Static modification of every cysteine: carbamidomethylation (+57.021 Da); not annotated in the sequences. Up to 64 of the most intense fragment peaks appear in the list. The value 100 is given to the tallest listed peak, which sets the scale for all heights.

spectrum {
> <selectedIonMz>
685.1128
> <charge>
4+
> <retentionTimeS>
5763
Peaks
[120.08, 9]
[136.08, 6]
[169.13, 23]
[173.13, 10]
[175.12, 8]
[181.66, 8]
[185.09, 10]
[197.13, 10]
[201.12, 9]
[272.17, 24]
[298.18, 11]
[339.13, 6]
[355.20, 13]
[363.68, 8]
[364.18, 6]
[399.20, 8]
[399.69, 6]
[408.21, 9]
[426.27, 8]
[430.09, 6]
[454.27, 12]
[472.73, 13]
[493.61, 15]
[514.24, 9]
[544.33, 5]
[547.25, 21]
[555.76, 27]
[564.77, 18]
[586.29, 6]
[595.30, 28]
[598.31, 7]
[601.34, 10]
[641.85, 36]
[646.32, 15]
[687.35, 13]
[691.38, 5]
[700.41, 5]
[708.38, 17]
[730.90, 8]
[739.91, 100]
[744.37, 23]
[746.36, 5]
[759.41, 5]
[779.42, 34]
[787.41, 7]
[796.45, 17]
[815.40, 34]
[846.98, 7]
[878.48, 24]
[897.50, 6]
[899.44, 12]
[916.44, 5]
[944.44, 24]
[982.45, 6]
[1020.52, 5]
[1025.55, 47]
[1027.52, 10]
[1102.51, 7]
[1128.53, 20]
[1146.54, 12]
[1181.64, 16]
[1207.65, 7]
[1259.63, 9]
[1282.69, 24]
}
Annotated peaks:
175.12 y(1)
272.17 y(2)
595.30 y(5)
708.38 y(6)
779.42 y(7)
878.48 y(8)
1025.55 y(9)
1181.64 y(11)
1282.69 y(12)
641.85 y(12)^2+
691.38 y(13)^2+
739.91 y(14)^2+
493.61 y(14)^3+
796.45 y(15)^2+
846.98 y(16)^2+
897.50 y(17)^2+
586.29 b(5)
687.35 b(6)
744.37 b(7)
815.40 b(8)
408.21 b(8)^2+
944.44 b(9)
472.73 b(9)^2+
1146.54 b(11)
1259.63 b(12)
730.90 y(14)-H2O^2+
120.08 b(2)-NH3^2+
363.68 b(7)-H2O^2+
364.18 b(7)-NH3^2+
399.20 b(8)-H2O^2+
399.69 b(8)-NH3^2+
514.24 b(10)-H2O^2+
1128.53 b(11)-H2O
564.77 b(11)-H2O^2+
787.41 a(8)
169.13 internal PV-CO
173.13 internal VT-CO
197.13 internal PV
201.12 internal VT
298.18 internal PVT
355.20 internal PVTG
454.27 internal PVTGV
601.34 internal PVTGVF
Best hit: VRDTNTGAETTLPVTGVFVAIGHEPR
Est. probability: 0.99
Also possible: none found
PTMs: none
Molecular formula: C119H193N35O39
Mass error: +0.9 ppm
Intensity explained: 80%
Bonds covered: 18 of 25
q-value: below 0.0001
Source protein: Thioredoxin reductase (trxB, P9WHH1)
Location: 228-253
Taxon: Mycobacterium tuberculosis
Precursor neutral mass: 2736.422 Da
Stretches of unproven order: V1-N5, G16-V17, G22-E24

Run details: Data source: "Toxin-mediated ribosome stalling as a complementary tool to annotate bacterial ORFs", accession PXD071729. Derived from Mycobacterium tuberculosis H37Rv. Digestion of the proteins employed trypsin. The mass spectrometer was Orbitrap Eclipse.